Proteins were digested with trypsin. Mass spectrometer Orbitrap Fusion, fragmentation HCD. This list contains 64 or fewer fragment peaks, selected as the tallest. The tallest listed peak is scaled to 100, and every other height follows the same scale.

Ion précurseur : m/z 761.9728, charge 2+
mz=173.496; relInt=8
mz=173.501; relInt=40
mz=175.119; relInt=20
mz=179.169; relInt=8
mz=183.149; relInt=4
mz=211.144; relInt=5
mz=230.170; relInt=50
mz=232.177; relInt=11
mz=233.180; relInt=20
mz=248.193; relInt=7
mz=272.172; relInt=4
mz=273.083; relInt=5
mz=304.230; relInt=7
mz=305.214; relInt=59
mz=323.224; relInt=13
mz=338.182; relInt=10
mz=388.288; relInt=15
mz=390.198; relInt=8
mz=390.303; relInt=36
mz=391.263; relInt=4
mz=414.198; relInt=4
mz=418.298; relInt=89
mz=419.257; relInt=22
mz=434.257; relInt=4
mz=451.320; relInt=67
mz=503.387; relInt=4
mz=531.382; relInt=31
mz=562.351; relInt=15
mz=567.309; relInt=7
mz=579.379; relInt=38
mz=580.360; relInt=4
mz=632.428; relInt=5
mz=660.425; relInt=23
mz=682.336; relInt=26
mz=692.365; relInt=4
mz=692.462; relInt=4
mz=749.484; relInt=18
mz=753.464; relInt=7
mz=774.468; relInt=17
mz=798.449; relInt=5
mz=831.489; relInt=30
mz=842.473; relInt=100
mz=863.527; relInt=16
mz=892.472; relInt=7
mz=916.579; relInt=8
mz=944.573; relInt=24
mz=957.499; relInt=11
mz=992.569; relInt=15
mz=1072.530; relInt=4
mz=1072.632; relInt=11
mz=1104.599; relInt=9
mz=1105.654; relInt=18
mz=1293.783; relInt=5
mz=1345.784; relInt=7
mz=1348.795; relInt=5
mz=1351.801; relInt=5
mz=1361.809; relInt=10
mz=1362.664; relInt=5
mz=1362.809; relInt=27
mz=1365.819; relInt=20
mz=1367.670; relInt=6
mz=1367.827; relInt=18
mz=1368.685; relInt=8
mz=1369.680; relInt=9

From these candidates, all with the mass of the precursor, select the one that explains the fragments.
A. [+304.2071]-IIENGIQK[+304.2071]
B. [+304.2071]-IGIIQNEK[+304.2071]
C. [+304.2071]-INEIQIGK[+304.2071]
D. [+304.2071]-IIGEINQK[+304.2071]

A
Totals of matched b and y ions: 14 for A, 5 for B, 6 for C and 8 for D.

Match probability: 0.99
Matched peaks: y1 451.320 | y2 579.379 | y3 692.462 | y4 749.484 | y5 863.527 | y6 992.569 | y7 1105.654 | b1 418.298 | b2 531.382 | b3 660.425 | b4 774.468 | b5 831.489 | b6 944.573 | b7 1072.632 | y2-NH3 562.351 | a1 390.303 | a2 503.387 | a3 632.428 | a6 916.579 | precursor-NH3²⁺ 753.464 | int. IENG 414.198 | whole tag 305.214